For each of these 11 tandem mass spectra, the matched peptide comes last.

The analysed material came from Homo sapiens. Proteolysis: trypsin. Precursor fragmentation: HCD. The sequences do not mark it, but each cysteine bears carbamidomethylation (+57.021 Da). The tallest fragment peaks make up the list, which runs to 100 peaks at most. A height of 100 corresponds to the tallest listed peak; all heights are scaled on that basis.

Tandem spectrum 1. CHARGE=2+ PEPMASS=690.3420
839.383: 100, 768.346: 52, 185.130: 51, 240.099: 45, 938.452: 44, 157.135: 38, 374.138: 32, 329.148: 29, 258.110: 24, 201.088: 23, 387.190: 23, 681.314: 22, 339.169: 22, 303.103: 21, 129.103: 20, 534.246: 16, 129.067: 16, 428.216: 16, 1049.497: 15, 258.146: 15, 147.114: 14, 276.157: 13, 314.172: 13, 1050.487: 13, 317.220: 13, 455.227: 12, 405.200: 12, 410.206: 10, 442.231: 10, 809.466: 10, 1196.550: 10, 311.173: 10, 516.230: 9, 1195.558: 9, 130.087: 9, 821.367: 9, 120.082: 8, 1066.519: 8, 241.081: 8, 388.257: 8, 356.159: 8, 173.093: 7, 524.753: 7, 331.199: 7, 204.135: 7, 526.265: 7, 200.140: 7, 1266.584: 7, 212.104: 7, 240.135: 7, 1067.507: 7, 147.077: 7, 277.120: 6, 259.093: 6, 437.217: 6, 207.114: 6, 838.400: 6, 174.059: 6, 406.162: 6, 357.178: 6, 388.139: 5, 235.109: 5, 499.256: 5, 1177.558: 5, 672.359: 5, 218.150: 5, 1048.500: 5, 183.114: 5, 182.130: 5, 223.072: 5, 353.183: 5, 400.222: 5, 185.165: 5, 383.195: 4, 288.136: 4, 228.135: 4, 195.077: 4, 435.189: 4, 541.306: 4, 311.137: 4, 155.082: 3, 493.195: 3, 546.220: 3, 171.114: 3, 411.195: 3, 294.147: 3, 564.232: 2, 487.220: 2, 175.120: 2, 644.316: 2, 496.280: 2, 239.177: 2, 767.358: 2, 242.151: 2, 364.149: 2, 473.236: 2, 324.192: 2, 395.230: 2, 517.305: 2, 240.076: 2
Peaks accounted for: imm(F) at 120.08, y1-H2O at 129.10, y1-NH3 at 130.09, y1 at 147.11, a2 at 157.14, internal-VA at 171.11, internal-AE-CO at 173.09, b2 at 185.13, internal-QV-CO at 200.14, internal-AE at 201.09, internal-SF-CO at 207.11, internal-QV at 228.14, internal-SF at 235.11, internal-EQ-H2O at 240.10, internal-Q[Deamidated]E-H2O at 241.08, internal-EQ at 258.11, y2-H2O at 258.15, internal-Q[Deamidated]E at 259.09, y2 at 276.16, internal-FQ[Deamidated] at 277.12, internal-AEQ-H2O at 311.14, b3 at 314.17, internal-AEQ at 329.15, internal-EQV-H2O at 339.17, internal-EQV at 357.18, y3-H2O at 387.19, internal-Q[Deamidated]EE at 388.14, y3 at 405.20, internal-FQ[Deamidated]E at 406.16, y7-H2O++ at 411.20, internal-AEQV at 428.22, internal-ASFQ[Deamidated] at 435.19, b4 at 442.23, internal-SFQ[Deamidated]E at 493.20, y4-H2O at 516.23, y9-H2O++ at 524.75, y4 at 534.25, b5 at 541.31, y5 at 681.31, y6 at 768.35, y7-H2O at 821.37, y7 at 839.38, y8 at 938.45, y9-H2O at 1048.50, y9-NH3 at 1049.50, y9 at 1066.52, y10-H2O at 1177.56, y10 at 1195.56, y11 at 1266.58
Candidates:
1. IAEQVASFQ[Deamidated]EEK: almost certain, 99%
Precursor mass error: +5.7 ppm; Protein match: Catenin alpha-1 (CTNNA1, P35221)

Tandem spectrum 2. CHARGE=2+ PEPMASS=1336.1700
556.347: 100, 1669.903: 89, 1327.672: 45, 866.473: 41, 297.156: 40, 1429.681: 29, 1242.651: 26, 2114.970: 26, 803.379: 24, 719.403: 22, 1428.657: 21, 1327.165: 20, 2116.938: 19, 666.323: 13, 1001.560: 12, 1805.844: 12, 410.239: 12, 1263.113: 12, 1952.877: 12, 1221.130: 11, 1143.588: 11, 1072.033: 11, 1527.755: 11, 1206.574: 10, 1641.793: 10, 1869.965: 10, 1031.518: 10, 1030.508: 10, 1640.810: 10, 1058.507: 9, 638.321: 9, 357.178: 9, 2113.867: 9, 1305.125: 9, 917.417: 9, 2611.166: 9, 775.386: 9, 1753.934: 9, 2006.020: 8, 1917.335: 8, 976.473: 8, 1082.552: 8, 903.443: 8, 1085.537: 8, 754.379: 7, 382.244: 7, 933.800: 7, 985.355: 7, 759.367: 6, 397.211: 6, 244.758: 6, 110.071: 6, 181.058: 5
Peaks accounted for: imm(H) at 110.07, internal-PAQ at 297.16, b4-H2O at 397.21, internal-PAQI at 410.24, y5 at 556.35, a6 at 638.32, b6 at 666.32, y6 at 719.40, a7 at 775.39, b7 at 803.38, y7 at 866.47, b8 at 917.42, b17++ at 976.47, b9 at 1030.51, b9 isotope at 1031.52, y9 at 1082.55, b10 at 1143.59, b11 at 1242.65, precursor-NH3++ at 1327.17, precursor-NH3++ isotope at 1327.67, y12 at 1428.66, y13 at 1527.76, y14 at 1640.81, y15 at 1753.93, b18 at 2114.97
Candidates:
1. TEALNHHNLLVCSVTDFYPAQIK isolated at M+1: highly likely, 90%

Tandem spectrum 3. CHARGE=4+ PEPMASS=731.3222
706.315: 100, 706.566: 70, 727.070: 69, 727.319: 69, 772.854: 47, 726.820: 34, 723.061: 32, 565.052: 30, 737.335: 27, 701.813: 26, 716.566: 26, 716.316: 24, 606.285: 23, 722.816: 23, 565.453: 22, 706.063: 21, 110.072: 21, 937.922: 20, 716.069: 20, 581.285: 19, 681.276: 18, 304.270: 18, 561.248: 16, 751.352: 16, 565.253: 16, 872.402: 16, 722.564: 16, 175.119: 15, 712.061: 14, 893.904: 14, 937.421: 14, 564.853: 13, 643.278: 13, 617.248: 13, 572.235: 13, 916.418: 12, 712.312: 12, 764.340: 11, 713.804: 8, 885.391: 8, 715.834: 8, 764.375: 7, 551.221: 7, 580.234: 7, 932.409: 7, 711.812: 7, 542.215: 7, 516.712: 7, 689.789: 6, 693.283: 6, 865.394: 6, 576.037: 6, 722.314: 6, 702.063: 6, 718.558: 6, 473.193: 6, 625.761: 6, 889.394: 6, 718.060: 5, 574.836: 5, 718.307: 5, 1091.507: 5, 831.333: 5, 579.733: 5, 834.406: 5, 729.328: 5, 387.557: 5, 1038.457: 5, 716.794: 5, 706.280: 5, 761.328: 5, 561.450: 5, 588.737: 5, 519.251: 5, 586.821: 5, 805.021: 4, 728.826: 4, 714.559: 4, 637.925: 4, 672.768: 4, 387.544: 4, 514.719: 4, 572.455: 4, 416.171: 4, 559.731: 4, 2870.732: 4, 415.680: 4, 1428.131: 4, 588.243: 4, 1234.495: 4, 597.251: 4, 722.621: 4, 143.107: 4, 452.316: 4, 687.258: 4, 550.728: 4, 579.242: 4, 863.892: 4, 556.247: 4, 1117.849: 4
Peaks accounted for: imm(H) at 110.07, y1 at 175.12, b8-H2O++ at 415.68, b8-NH3++ at 416.17, b9-NH3++ at 473.19, b10-NH3++ at 516.71, y5 at 519.25, b11-H2O++ at 559.73, b12-H2O++ at 588.24, b12-NH3++ at 588.74, b12++ at 597.25, y6 at 606.29, b13-NH3++ at 617.25, b13++ at 625.76, b14-NH3++ at 681.28, b14++ at 689.79, y13++ at 701.81, b15-NH3++ at 716.79, precursor-H2O++++ at 726.82, precursor-NH3++++ at 727.07, precursor-NH3++++ isotope at 727.32, y14-NH3++ at 728.83, y14-NH3++ isotope at 729.33, y14++ at 737.34, y15-NH3++ at 764.34, y15++ at 772.85, b8-NH3 at 831.33, y17++ at 865.39, y18-NH3++ at 885.39, y18++ at 893.90, y19++ at 937.42, y19++ isotope at 937.92, y10 at 1091.51
Candidates:
1. QSGTHHAENSSGGQAASSHEQ[Deamidated]ARSSAGER: highly likely, 90%
Precursor mass error: -1.2 ppm; Protein match: Filaggrin (FLG, P20930)

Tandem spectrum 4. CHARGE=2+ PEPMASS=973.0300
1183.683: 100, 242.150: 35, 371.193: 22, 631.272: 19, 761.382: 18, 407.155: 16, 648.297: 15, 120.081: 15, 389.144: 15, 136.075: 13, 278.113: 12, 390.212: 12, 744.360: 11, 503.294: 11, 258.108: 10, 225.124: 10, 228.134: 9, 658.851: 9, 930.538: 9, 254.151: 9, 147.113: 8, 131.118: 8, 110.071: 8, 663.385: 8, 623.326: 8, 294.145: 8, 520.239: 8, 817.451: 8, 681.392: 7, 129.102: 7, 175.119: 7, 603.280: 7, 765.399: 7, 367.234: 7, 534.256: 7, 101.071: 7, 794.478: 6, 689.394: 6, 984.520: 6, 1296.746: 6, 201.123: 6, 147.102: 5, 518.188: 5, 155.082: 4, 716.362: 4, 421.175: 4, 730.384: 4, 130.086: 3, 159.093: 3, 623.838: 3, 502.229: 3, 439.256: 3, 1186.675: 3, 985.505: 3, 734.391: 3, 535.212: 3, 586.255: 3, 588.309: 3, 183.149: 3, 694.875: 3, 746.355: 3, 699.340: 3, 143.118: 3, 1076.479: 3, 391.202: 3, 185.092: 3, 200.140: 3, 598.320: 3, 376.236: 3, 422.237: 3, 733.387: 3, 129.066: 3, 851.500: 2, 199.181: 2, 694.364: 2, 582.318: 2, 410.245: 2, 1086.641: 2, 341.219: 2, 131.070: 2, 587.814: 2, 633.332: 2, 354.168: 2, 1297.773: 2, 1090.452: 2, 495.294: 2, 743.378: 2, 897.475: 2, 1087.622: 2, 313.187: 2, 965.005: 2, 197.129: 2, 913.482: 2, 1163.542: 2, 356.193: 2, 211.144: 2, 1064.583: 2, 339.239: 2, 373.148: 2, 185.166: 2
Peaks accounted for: imm(Q) at 101.07, y1-H2O at 129.10, y1-NH3 at 130.09, imm(Y) at 136.08, y1 at 147.11, internal-PG at 155.08, imm(W) at 159.09, internal-IP-CO at 183.15, internal-NI-CO at 200.14, internal-IP at 211.14, b2-NH3 at 225.12, internal-NI at 228.13, b2 at 242.15, internal-PGV at 254.15, internal-QE at 258.11, internal-YN at 278.11, internal-VIQ at 341.22, b3-NH3 at 354.17, internal-IPGV at 367.23, b3 at 371.19, internal-EYN-H2O at 389.14, y3 at 390.21, internal-EYN at 407.16, internal-PGVIQ at 495.29, y4 at 503.29, internal-EYNI at 520.24, b4 at 534.26, internal-QEYN at 535.21, b5-NH3 at 631.27, b5 at 648.30, y6 at 689.39, a6 at 733.39, a6 isotope at 734.39, b6-H2O at 743.38, b6-NH3 at 744.36, b6 at 761.38, y7 at 817.45, y8 at 930.54, y10 at 1086.64, y11 at 1183.68
Candidates:
1. LQEYNIPGVIQSVIGWK isolated at M+1: highly likely, 90%
Protein match: Phosphatidate cytidylyltransferase 2 (CDS2, O95674)

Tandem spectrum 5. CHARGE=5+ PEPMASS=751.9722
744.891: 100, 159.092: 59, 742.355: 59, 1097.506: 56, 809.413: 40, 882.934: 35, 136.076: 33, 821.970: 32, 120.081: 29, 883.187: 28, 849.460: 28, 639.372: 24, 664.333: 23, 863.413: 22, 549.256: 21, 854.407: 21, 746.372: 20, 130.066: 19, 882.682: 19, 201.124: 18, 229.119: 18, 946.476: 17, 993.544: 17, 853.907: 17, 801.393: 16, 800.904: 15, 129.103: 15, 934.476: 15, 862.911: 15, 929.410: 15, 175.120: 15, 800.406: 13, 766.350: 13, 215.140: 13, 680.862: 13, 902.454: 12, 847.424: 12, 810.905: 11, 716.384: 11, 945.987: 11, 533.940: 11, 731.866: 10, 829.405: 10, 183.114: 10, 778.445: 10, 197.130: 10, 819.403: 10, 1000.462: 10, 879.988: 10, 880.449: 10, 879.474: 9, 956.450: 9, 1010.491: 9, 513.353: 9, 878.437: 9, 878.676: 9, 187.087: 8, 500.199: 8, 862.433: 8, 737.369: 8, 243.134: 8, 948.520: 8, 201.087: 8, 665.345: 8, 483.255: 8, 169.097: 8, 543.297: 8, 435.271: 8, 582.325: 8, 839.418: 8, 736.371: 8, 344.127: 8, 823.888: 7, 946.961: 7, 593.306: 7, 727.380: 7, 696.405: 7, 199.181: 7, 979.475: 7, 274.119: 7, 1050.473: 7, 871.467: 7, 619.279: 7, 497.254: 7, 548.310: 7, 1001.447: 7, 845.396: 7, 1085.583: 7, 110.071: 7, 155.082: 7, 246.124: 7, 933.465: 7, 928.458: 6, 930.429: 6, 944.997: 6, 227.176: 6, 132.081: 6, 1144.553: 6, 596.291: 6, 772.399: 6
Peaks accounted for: imm(H) at 110.07, imm(F) at 120.08, y1-H2O at 129.10, imm(Y) at 136.08, imm(W) at 159.09, a2 at 201.12, b2 at 229.12, internal-PGSEE at 500.20, y10++ at 543.30, y5 at 593.31, y12++ at 680.86, y13++ at 716.38, y14-NH3++ at 736.37, y14++ at 744.89, y15-H2O++ at 800.41, y15-NH3++ at 800.90, y15++ at 809.41, y21+++ at 829.41, y8 at 849.46, y22+++ at 862.43, y16++ at 902.45, y9 at 948.52, y18-H2O++ at 1010.49, y10 at 1085.58
Candidates:
1. LDPGSEETQTLVREYFSWEGAFQHVGKAFNQGK: highly likely, 90%
Precursor mass error: +6.1 ppm; Protein match: Elongation factor 1-gamma (EEF1G, P26641)

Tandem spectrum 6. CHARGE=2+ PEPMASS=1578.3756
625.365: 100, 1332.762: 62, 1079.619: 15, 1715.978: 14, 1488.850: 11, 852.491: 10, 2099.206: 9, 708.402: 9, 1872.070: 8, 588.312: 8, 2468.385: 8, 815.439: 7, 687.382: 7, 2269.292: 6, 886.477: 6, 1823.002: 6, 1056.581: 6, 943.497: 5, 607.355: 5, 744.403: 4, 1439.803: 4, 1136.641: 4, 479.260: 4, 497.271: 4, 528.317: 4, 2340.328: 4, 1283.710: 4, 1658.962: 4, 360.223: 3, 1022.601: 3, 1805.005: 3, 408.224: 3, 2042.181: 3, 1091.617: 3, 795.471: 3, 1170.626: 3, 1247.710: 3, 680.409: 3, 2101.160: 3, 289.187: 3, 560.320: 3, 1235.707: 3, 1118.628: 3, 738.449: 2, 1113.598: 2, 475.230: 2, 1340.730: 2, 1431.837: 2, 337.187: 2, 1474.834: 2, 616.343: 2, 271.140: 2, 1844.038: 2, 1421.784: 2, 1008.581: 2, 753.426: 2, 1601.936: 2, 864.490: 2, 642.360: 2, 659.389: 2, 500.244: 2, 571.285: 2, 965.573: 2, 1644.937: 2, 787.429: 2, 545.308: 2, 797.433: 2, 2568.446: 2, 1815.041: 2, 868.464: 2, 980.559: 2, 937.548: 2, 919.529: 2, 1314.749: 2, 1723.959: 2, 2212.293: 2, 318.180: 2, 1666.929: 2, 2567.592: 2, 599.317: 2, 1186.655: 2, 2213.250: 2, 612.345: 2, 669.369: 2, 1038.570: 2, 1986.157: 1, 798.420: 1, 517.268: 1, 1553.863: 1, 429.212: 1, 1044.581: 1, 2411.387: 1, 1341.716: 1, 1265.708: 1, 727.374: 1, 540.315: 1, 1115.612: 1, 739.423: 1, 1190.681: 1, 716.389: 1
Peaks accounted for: b3 at 271.14, y3 at 289.19, internal-FGL at 318.18, internal-PPAA at 337.19, y4 at 360.22, internal-PPAAA at 408.22, b5 at 475.23, internal-PPAAAA at 479.26, y6 at 528.32, a6 at 560.32, b6-NH3 at 571.29, b6 at 588.31, y7 at 625.37, a7 at 659.39, b7-H2O at 669.37, b7 at 687.38, b8-NH3 at 727.37, y8 at 738.45, b8 at 744.40, y9 at 795.47, b9-H2O at 797.43, b9-NH3 at 798.42, b9 at 815.44, y10 at 852.49, b10-H2O at 868.46, b10 at 886.48, b11 at 943.50, y11 at 965.57, y12 at 1022.60, b12-H2O at 1038.57, b12 at 1056.58, y13 at 1079.62, b13 at 1113.60, b14 at 1170.63, y15 at 1235.71, b15-H2O at 1265.71, b15 at 1283.71, y16 at 1332.76, b16 at 1340.73, b17-H2O at 1421.78, y17 at 1431.84, b17 at 1439.80, y18 at 1488.85, y19 at 1601.94, y20 at 1658.96, b20 at 1666.93, y21 at 1715.98, b21 at 1723.96, b22-H2O at 1805.01, y22 at 1815.04, b22 at 1823.00, y23 at 1872.07, y25 at 2042.18, y26 at 2099.21, y27 at 2212.29, y28 at 2269.29, y29 at 2340.33, y30 at 2411.39, y31 at 2468.39
Candidates:
1. AAQFGLVGAAGLGGLGVGGLGVPGVGGLGGIPPAAAAK isolated at M+1: highly likely, 90%
Protein match: Elastin (ELN, P15502)

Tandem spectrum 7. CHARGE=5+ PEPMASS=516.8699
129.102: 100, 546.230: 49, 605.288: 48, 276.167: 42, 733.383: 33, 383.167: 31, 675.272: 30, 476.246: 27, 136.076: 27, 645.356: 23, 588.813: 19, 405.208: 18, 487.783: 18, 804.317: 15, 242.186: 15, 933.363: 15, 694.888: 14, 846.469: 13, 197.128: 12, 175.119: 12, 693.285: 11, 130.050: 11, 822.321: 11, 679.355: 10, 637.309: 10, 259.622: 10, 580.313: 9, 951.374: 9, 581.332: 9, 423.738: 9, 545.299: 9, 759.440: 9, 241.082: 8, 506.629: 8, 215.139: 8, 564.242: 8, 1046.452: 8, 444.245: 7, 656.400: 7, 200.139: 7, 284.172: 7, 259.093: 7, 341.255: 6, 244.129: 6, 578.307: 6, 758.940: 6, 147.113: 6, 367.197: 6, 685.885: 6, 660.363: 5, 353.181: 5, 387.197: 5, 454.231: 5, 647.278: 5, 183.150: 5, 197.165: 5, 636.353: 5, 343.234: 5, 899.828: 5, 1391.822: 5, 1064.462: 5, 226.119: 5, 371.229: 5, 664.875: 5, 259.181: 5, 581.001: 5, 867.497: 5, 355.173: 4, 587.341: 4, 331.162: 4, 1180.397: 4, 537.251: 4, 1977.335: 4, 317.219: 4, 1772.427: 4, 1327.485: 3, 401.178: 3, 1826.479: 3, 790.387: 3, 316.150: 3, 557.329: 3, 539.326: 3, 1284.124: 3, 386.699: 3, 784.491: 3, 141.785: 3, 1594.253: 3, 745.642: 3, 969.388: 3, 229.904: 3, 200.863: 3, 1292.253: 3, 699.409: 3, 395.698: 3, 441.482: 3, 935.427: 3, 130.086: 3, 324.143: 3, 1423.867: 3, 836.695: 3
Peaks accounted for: imm(Y) at 136.08, y1 at 175.12, internal-EE-H2O at 241.08, internal-IK at 242.19, internal-DK at 244.13, internal-EE at 259.09, y2 at 276.17, internal-LSD at 316.15, internal-SDK at 331.16, internal-IKV at 341.26, y6++ at 367.20, internal-EIK at 371.23, b3-H2O at 383.17, y3-H2O at 387.20, b3 at 401.18, y3 at 405.21, y7++ at 423.74, internal-LSDK at 444.25, y4 at 476.25, y8++ at 487.78, y9++ at 545.30, b4-H2O at 546.23, b4 at 564.24, y10++ at 588.81, y5 at 605.29, y11-H2O++ at 636.35, b10-H2O++ at 637.31, y11++ at 645.36, b5-H2O at 675.27, y12-H2O++ at 685.89, b5 at 693.29, y12++ at 694.89, y6 at 733.38, y13++ at 758.94, y13++ isotope at 759.44, b6-H2O at 804.32, b6 at 822.32, y7 at 846.47, b7-H2O at 933.36, b7 at 951.37, b8-H2O at 1046.45, b8 at 1064.46
Candidates:
1. EDRYEEEIKVLSDKLKEAETR: almost certain, 99%
Precursor mass error: +2.0 ppm; Protein match: Tropomyosin alpha-1 chain (TPM1, P09493)

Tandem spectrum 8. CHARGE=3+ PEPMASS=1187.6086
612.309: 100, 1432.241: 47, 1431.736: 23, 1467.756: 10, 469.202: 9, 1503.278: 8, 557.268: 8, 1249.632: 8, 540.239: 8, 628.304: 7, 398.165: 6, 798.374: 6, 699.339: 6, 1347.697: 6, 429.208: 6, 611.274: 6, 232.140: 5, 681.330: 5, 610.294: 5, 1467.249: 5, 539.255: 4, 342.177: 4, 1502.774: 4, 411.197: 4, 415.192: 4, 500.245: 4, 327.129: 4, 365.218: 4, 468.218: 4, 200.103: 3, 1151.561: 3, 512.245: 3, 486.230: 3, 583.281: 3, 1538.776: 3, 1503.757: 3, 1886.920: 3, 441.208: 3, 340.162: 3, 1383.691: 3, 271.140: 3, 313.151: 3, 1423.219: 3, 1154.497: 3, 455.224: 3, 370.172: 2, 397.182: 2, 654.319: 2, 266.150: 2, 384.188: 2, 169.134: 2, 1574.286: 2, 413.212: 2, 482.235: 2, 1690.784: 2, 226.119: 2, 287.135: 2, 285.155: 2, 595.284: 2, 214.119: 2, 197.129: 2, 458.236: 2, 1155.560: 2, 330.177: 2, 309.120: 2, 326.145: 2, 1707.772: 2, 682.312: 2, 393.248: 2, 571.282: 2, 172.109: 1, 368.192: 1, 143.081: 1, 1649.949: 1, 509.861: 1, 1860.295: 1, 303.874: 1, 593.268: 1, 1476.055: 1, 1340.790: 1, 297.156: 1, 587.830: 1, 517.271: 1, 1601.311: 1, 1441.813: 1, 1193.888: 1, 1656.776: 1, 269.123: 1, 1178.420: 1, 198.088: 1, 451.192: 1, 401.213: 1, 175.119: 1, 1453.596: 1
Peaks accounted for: internal-AA at 143.08, internal-PV-CO at 169.13, a2 at 172.11, y1 at 175.12, internal-PV at 197.13, b2 at 200.10, internal-AAA at 214.12, y2 at 232.14, internal-PAP at 266.15, b3-H2O at 269.12, internal-GAAA at 271.14, internal-AAAA at 285.16, b3 at 287.14, b4-H2O at 326.15, b4-NH3 at 327.13, internal-PAPV at 365.22, internal-PVPV at 393.25, b5-H2O at 397.18, b5-NH3 at 398.17, b5 at 415.19, y4-NH3 at 441.21, y4 at 458.24, b6-H2O at 468.22, b6-NH3 at 469.20, b6 at 486.23, b7-H2O at 539.26, b7-NH3 at 540.24, b7 at 557.27, y6-NH3 at 595.28, b8-H2O at 610.29, b8-NH3 at 611.27, y6 at 612.31, b8 at 628.30, b9-H2O at 681.33, b9-NH3 at 682.31, b9 at 699.34, y8 at 798.37, y24++ at 1151.56, y12 at 1154.50, y26++ at 1249.63, y28++ at 1347.70, y30-NH3++ at 1423.22, y30++ at 1431.74, y30++ isotope at 1432.24, y31++ at 1467.25, y31++ isotope at 1467.76, y32++ at 1502.77, y32++ isotope at 1503.28
Candidates:
1. QASGAAAAAPAPVPVPAASLRPLSPGTPSGDADPGPEGR: highly likely, 90%
Precursor mass error: +0.6 ppm; Protein match: Doublesex- and mab-3-related transcription factor B1 (DMRTB1, Q96MA1)

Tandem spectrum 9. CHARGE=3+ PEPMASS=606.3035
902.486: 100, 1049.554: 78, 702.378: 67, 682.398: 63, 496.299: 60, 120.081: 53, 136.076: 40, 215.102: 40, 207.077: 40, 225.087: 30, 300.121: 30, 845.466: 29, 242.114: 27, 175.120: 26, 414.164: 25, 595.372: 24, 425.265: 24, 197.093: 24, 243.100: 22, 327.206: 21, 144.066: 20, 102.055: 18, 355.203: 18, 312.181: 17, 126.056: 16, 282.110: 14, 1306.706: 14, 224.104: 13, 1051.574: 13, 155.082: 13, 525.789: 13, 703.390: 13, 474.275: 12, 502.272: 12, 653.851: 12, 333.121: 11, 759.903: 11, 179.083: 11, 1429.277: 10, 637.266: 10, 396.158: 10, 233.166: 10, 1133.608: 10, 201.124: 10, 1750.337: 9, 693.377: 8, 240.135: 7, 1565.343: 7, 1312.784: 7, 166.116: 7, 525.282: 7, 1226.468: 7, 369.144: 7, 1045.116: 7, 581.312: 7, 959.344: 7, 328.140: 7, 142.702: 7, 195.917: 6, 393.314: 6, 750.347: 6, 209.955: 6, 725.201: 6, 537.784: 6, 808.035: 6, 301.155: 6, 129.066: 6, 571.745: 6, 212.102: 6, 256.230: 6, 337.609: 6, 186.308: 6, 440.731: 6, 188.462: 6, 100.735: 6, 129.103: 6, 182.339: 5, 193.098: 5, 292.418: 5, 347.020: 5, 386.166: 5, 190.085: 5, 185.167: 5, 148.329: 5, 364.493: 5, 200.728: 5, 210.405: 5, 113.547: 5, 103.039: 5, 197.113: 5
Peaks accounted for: imm(E) at 102.06, imm(F) at 120.08, internal-AG at 129.07, imm(Y) at 136.08, a1 at 144.07, internal-PG at 155.08, y1 at 175.12, internal-SL at 201.12, a2 at 215.10, internal-PGS-H2O at 224.10, b2-H2O at 225.09, internal-PGS at 242.11, b2 at 243.10, b3-H2O at 282.11, b3 at 300.12, y2 at 312.18, a4 at 386.17, b4-H2O at 396.16, b4 at 414.16, y3 at 425.27, y4 at 496.30, internal-PGSLF at 502.27, y9++ at 525.28, y5 at 595.37, b7-H2O at 637.27, y12++ at 653.85, y6 at 682.40, y13-H2O++ at 693.38, y13++ at 702.38, b8-H2O at 750.35, y7 at 845.47, y8 at 902.49, y9 at 1049.55, y12 at 1306.71
Candidates:
1. [Acetyl]-EAGNPGSLFGYSVALHR: almost certain, 99%
Precursor mass error: -0.9 ppm; Protein match: Integrin alpha-3 (ITGA3, P26006)

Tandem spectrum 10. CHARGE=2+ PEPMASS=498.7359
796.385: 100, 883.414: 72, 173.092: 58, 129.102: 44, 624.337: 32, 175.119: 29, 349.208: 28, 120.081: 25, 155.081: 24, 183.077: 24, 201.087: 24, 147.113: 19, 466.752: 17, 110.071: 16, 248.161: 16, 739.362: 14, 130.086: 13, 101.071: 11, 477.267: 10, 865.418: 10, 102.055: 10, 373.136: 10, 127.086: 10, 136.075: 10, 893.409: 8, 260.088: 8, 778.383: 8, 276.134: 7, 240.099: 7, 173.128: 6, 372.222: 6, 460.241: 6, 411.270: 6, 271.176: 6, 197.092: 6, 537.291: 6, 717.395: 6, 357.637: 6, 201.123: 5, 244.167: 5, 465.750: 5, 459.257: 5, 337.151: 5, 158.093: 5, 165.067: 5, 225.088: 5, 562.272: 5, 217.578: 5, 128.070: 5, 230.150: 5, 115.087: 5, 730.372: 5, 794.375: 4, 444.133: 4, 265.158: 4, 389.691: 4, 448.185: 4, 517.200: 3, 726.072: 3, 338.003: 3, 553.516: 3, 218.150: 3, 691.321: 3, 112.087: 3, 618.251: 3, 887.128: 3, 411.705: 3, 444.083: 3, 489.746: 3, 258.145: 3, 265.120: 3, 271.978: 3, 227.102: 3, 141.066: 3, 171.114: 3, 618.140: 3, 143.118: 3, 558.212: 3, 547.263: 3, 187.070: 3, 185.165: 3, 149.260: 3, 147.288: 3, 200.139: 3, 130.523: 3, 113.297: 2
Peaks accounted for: imm(Q) at 101.07, imm(F) at 120.08, y1-H2O at 129.10, y1-NH3 at 130.09, y1 at 147.11, a2 at 173.09, b2-H2O at 183.08, b2 at 201.09, y2-H2O at 230.15, b3-H2O at 240.10, y2 at 248.16, internal-SGD at 260.09, internal-FQ at 276.13, y3 at 349.21, b4 at 373.14, y7-H2O++ at 389.69, internal-GDFQ at 448.19, y4-H2O at 459.26, y4-NH3 at 460.24, y4 at 477.27, y5 at 624.34, y6 at 739.36, y7-H2O at 778.38, y7 at 796.39, y8 at 883.41
Candidates:
1. [Acetyl]-ASGDFQTTK: almost certain, 99%
Precursor mass error: +1.3 ppm; Protein match: Integrin alpha-V (ITGAV, P06756)

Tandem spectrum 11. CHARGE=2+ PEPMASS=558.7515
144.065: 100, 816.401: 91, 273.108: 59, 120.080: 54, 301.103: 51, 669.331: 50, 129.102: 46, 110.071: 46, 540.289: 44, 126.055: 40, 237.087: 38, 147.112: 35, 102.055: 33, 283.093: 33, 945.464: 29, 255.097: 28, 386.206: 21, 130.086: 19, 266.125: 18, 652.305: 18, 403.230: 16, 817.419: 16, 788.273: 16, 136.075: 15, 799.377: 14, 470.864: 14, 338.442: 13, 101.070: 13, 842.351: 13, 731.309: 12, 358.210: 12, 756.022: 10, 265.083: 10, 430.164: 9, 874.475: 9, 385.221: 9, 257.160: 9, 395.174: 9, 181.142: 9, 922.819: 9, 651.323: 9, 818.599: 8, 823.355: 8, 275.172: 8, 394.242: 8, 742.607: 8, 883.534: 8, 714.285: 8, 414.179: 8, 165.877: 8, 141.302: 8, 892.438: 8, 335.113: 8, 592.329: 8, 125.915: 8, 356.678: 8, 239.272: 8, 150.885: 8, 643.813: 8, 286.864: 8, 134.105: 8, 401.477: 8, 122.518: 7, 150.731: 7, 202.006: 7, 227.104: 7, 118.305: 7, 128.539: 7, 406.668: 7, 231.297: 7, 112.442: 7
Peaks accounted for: imm(Q) at 101.07, imm(E) at 102.06, imm(H) at 110.07, imm(F) at 120.08, y1-H2O at 129.10, y1-NH3 at 130.09, a1 at 144.07, y1 at 147.11, y2-H2O at 257.16, internal-HQ at 266.13, a2 at 273.11, y2 at 275.17, b2-H2O at 283.09, b2 at 301.10, y3-H2O at 385.22, y3-NH3 at 386.21, y3 at 403.23, internal-FEH at 414.18, b3-H2O at 430.16, y4 at 540.29, y5-H2O at 651.32, y5-NH3 at 652.31, y5 at 669.33, y6-NH3 at 799.38, y6 at 816.40
Candidates:
1. [Acetyl]-EEFEHQQK: almost certain, 99%
Precursor mass error: +0.1 ppm; Protein match: Heat shock cognate 71 kDa protein (HSPA8, P11142)